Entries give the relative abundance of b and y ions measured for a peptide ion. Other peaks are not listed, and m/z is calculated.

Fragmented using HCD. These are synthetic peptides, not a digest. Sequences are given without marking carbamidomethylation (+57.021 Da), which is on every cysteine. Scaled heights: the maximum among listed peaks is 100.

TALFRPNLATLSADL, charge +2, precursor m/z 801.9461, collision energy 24
132.10 [11%] [y1]
173.09 [23%] [b2]
247.13 [77%] [y2]
286.18 [23%] [b3]
318.17 [24%] [y3]
405.20 [58%] [y4]
433.24 [6%] [b4]
457.27 [7%] [b8++]
492.78 [24%] [b9++]
518.28 [30%] [y5]
543.31 [82%] [b10++]
589.35 [48%] [b5]
599.85 [38%] [b11++]
619.33 [25%] [y6]
643.37 [66%] [b12++]
659.36 [1%] [y12++]
678.89 [14%] [b13++]
690.37 [8%] [y7]
715.90 [6%] [y13++]
736.40 [72%] [b14++]
800.44 [10%] [b7]
803.45 [1%] [y8]
913.53 [35%] [b8]
984.56 [85%] [b9]
1014.55 [15%] [y10]
1085.61 [76%] [b10]
1170.65 [13%] [y11]
1198.69 [100%] [b11]
1285.73 [32%] [b12]
1317.72 [10%] [y12]
1356.76 [21%] [b13]
1430.80 [4%] [y13]
1471.79 [10%] [b14]

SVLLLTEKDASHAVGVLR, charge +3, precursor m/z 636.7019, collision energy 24
175.12 [6%] [y1]
187.11 [31%] [b2]
288.20 [1%] [y2]
300.19 [49%] [b3]
376.23 [15%] [y7++]
387.27 [2%] [y3]
413.28 [25%] [b4]
419.75 [5%] [y8++]
444.29 [19%] [y4]
455.27 [24%] [y9++]
512.78 [4%] [y10++]
526.36 [9%] [b5]
543.36 [27%] [y5]
576.83 [17%] [y11++]
614.40 [28%] [y6]
627.41 [2%] [b6]
641.35 [20%] [y12++]
647.85 [20%] [b12++]
683.37 [25%] [b13++]
691.87 [90%] [y13++]
732.91 [13%] [b14++]
748.41 [100%] [y14++]
751.46 [4%] [y7]
756.45 [1%] [b7]
761.42 [1%] [b15++]
804.96 [74%] [y15++]
810.95 [2%] [b16++]
838.49 [2%] [y8]
861.50 [66%] [y16++]
867.49 [1%] [b17++]
909.53 [2%] [y9]
999.57 [10%] [b9]
1024.55 [3%] [y10]
1070.61 [2%] [b10]
1157.64 [7%] [b11]

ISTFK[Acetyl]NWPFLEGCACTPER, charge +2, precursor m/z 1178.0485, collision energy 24
175.12 [1%] [y1]
401.21 [16%] [y3]
502.26 [5%] [y4]
619.34 [6%] [b5]
662.29 [4%] [y5]
718.82 [1%] [y12++]
733.39 [8%] [b6]
811.86 [4%] [y13++]
893.36 [3%] [y7]
919.47 [22%] [b7]
950.38 [23%] [y8]
953.93 [5%] [y15++]
1027.47 [3%] [y16++]
1077.99 [3%] [y17++]
1079.42 [19%] [y9]
1192.51 [9%] [y10]
1276.67 [4%] [b10]
1339.58 [5%] [y11]
1405.72 [4%] [b11]
1436.63 [100%] [y12]
1622.71 [17%] [y13]
1736.75 [13%] [y14]
1906.86 [1%] [y15]

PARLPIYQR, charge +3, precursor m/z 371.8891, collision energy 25
163.10 [2%] [b3++]
175.12 [15%] [y1]
219.64 [16%] [b4++]
233.62 [6%] [y3++]
268.17 [48%] [b5++]
303.18 [16%] [y2]
324.71 [8%] [b6++]
325.20 [8%] [b3]
338.69 [4%] [y5++]
395.23 [1%] [y6++]
438.28 [33%] [b4]
466.24 [86%] [y3]
473.29 [11%] [y7++]
508.80 [100%] [y8++]
535.34 [1%] [b5]
579.32 [15%] [y4]
648.42 [12%] [b6]
676.38 [8%] [y5]
789.46 [3%] [y6]
811.48 [1%] [b7]

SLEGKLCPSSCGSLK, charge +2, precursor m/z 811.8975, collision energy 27
147.11 [12%] [y1]
201.12 [25%] [b2]
260.20 [7%] [y2]
330.17 [12%] [b3]
347.23 [4%] [y3]
387.19 [7%] [b4]
404.25 [6%] [y4]
515.28 [17%] [b5]
564.28 [9%] [y5]
618.81 [14%] [y11++]
628.37 [40%] [b6]
647.32 [61%] [y12++]
651.31 [8%] [y6]
711.84 [46%] [y13++]
738.35 [6%] [y7]
768.38 [6%] [y14++]
788.40 [42%] [b7]
835.40 [100%] [y8]
972.48 [4%] [b9]
995.43 [77%] [y9]
1059.51 [2%] [b10]
1108.51 [69%] [y10]
1236.61 [6%] [y11]
1276.57 [4%] [b12]
1293.63 [15%] [y12]
1363.60 [5%] [b13]
1422.67 [9%] [y13]
1476.68 [7%] [b14]

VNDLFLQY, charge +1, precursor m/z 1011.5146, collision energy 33
182.08 [1%] [y1]
214.12 [10%] [b2]
310.14 [13%] [y2]
329.15 [100%] [b3]
423.22 [4%] [y3]
442.23 [31%] [b4]
570.29 [4%] [y4]
589.30 [21%] [b5]
702.38 [6%] [b6]
830.44 [1%] [b7]